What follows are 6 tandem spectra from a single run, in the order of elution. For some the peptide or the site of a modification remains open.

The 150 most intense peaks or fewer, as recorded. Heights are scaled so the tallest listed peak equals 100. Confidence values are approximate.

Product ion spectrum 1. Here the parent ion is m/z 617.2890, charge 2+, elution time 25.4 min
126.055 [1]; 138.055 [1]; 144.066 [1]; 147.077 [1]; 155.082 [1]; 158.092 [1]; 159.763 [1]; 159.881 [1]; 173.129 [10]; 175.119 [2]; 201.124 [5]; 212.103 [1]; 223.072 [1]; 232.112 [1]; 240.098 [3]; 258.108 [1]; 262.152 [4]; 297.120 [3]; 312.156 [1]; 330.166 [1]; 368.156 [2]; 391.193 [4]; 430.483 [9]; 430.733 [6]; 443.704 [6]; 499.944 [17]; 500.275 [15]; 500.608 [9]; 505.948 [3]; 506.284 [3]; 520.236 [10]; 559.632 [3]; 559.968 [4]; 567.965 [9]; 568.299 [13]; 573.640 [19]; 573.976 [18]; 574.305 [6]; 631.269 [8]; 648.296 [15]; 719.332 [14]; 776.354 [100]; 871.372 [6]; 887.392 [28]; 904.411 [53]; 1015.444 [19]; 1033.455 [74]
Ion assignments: 158.09 (y1-NH3), 173.13 (a2), 175.12 (y1), 201.12 (b2), 240.10 (int(EQ-H2O)), 258.11 (int(EQ)), 262.15 (y2), 312.16 (b3-H2O), 330.17 (b3), 391.19 (y3), 443.70 (y8-H2O++), 520.24 (y4), 631.27 (y5-NH3), 648.30 (y5), 719.33 (y6), 776.35 (y7), 887.39 (y8-NH3), 904.41 (y8), 1015.44 (y9-H2O), 1033.46 (y9)
Best hit: SLEQGAQEESR (confident, 99%)
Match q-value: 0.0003
Organism: Homo sapiens

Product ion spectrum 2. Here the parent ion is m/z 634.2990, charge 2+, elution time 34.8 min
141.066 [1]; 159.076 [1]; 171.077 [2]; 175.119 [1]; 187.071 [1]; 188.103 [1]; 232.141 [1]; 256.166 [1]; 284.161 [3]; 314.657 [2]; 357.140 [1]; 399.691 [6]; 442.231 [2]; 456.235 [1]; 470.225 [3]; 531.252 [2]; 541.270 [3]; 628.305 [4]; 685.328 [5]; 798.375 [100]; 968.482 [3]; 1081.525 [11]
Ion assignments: 159.08 (a2), 171.08 (int(P(+15.99)G)), 175.12 (y1), 187.07 (b2), 232.14 (y2), 284.16 (int(P(+15.99)GL)), 314.66 (y6++), 357.14 (b4), 399.69 (y8++), 442.23 (a5), 456.24 (y9++), 470.23 (b5), 531.25 (y5), 541.27 (y11++), 628.31 (y6), 685.33 (y7), 798.38 (y8), 968.48 (y10), 1081.53 (y11)
Best hit: GEP(+15.99)GLP(+15.99)GPP(+15.99)GEGR (leaning, 75%); else something unlisted (doubtful, 25%)

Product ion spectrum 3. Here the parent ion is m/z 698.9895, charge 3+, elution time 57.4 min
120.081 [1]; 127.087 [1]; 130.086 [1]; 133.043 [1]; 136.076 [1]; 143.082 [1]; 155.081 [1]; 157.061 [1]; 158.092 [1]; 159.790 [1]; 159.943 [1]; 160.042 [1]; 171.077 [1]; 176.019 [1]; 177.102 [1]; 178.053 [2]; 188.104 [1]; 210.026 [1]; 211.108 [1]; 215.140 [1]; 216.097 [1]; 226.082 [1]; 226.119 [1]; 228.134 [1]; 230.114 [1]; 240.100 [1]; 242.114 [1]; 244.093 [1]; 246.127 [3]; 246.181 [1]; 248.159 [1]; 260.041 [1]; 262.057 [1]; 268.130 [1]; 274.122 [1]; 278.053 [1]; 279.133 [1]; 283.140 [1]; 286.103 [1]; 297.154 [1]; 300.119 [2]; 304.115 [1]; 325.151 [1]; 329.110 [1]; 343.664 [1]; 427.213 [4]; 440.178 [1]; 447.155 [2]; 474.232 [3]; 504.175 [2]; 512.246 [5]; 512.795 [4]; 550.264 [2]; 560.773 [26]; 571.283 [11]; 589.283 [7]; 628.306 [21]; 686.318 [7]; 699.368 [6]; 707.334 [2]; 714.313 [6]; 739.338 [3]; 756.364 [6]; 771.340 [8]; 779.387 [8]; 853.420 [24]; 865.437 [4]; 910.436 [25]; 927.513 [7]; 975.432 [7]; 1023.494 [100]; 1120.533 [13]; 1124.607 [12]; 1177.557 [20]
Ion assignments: 120.08 (imm F), 127.09 (int(GP-CO)), 143.08 (int(P(+15.99)G-CO)), 155.08 (int(GP)), 158.09 (y1-NH3), 171.08 (int(P(+15.99)G)), 177.10 (a2), 211.11 (int(PP(+15.99))), 226.12 (int(PQ)), 268.13 (int(GPP(+15.99))), 283.14 (int(GPQ)), 300.12 (int(P(+15.99)GE)), 325.15 (int(GPP(+15.99)G)), 427.21 (y8++), 447.16 (int(P(+15.99)GEM(+15.99))), 474.23 (y4), 504.18 (int(P(+15.99)GEM(+15.99)G)), 512.25 (y10++), 550.26 (int(PP(+15.99)GPQG)), 560.77 (y11++), 571.28 (y5), 589.28 (y12++), 628.31 (y6), 739.34 (y7-NH3), 756.36 (y7), 853.42 (y8), 910.44 (y9), 975.43 (b10), 1023.49 (y10), 1120.53 (y11), 1177.56 (y12)
Best hit: GFP(+15.99)GEM(+15.99)GPIGPP(+15.99)GPQGPP(+15.99)GER (doubtful, 25%); else GFP(+15.99)GEMGP(+15.99)IGPP(+15.99)GPQGPP(+15.99)GER (doubtful, 10%); else something unlisted (leaning, 65%)
The doubt is over which residue is modified.

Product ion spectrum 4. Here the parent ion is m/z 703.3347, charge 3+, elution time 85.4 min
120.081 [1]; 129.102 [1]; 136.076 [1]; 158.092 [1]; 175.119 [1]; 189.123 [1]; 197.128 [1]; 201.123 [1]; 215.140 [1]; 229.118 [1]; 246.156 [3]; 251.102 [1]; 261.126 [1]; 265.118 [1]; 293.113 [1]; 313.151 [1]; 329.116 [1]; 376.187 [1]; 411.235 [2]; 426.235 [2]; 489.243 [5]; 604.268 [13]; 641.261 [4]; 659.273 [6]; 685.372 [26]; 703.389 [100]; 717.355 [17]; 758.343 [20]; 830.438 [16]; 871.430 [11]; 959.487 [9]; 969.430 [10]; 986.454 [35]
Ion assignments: 136.08 (imm Y), 158.09 (y1-NH3), 175.12 (y1), 201.12 (int(ID-CO)), 229.12 (int(ID)), 246.16 (y2), 265.12 (int(YE-CO)), 293.11 (int(YE)), 489.24 (y4), 604.27 (y5), 641.26 (b6-H2O), 659.27 (b6), 717.36 (y6), 758.34 (b7), 830.44 (y7), 871.43 (b8), 959.49 (y8), 969.43 (b9-NH3), 986.45 (b9)
Best hit: (+43.01)-RAEDGSVIDYELIDQDAR (leaning, 70%); else something unlisted (doubtful, 30%)

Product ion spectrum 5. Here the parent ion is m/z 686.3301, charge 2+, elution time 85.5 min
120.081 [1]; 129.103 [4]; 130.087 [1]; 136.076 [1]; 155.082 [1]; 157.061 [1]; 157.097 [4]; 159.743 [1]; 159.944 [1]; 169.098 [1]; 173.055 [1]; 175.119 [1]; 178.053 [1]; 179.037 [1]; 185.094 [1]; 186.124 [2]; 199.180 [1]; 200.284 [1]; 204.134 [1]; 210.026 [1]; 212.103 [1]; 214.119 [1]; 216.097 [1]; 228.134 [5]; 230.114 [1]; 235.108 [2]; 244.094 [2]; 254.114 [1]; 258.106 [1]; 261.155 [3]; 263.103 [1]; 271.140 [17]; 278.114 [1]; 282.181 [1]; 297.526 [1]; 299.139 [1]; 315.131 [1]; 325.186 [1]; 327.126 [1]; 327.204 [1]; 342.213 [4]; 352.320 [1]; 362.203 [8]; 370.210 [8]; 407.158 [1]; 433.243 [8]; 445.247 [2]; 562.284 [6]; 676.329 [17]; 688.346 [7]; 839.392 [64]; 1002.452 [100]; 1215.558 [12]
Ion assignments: 129.10 (a1), 130.09 (y1-NH3), 136.08 (imm Y), 157.10 (b1), 186.12 (y2-H2O), 204.13 (y2), 212.10 (int(ATG-H2O)), 214.12 (int(NV)), 216.10 (int(TGG)), 230.11 (int(ATG)), 244.09 (int(NE)), 254.11 (b2-NH3), 261.16 (y3), 271.14 (b2), 278.11 (int(YN)), 315.13 (int(NEA)), 342.21 (a3), 362.20 (y4), 370.21 (b3), 407.16 (int(YNE)), 433.24 (y5), 562.28 (y6), 676.33 (y7), 839.39 (y8), 1002.45 (y9), 1215.56 (y11)
Best hit: (+43.01)-INVYYNEATGGK (fairly confident, 85%); else something unlisted (doubtful, 15%)
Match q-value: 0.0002
Organism: Homo sapiens

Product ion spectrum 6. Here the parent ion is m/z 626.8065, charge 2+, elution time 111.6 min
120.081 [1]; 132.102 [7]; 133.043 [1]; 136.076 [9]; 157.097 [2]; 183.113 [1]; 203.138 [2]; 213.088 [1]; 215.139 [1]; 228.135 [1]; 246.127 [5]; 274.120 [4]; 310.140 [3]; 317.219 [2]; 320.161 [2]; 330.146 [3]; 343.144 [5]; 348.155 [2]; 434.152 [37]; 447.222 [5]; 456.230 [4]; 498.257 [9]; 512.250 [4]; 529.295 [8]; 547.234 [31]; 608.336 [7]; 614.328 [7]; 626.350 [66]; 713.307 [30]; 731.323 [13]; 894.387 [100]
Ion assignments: 132.10 (y1), 133.04 (a1), 136.08 (imm Y), 157.10 (int(VG)), 203.14 (y2), 228.14 (int(VGA)), 246.13 (a2), 274.12 (b2), 320.16 (int(YVG)), 330.15 (int(PSY-H2O)), 348.16 (int(PSY)), 434.15 (b3), 447.22 (int(PSYV)), 547.23 (b4), 713.31 (b6-H2O), 731.32 (b6), 894.39 (b7)
Best hit: C(+57.02)LC(+57.02)LPSYVGAL (confident, 99%)
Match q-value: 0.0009
Organism: Homo sapiens

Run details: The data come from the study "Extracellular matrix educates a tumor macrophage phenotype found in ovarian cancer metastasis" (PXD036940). Organism(s): Homo sapiens. Decellularized tissue sections; ECM enriched, solubilized in 8 M urea, reduced, alkylated, Lys-C and trypsin digested; label-free nanoUPLC-MS/MS (Orbitrap), Mascot search. Sample conditions: clinical group: ovarian cancer metastasis; extract: ECM enrichment, urea solubilization, trypsin digest. Protein digestion was performed with trypsin. Run on Q Exactive.